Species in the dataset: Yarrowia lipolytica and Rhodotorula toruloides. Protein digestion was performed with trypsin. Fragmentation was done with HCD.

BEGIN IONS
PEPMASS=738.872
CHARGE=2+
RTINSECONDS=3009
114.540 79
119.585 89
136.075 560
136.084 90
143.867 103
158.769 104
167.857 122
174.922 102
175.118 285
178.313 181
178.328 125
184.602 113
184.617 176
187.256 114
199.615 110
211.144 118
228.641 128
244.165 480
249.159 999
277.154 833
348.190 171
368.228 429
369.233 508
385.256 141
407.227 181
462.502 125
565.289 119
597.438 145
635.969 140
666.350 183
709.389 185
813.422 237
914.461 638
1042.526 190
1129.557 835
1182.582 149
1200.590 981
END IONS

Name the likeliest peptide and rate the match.
YLASQTFTASYPK - 0.99

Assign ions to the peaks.
immonium Y = 136.075 | y2 = 244.165 | a2 = 249.159 | b2 = 277.154 | b3 = 348.190 | y3 = 407.227 | y5 = 565.289 | y6 = 666.350 | y7 = 813.422 | y8 = 914.461 | y9 = 1042.526 | y10 = 1129.557 | y11-H2O = 1182.582 | y11 = 1200.590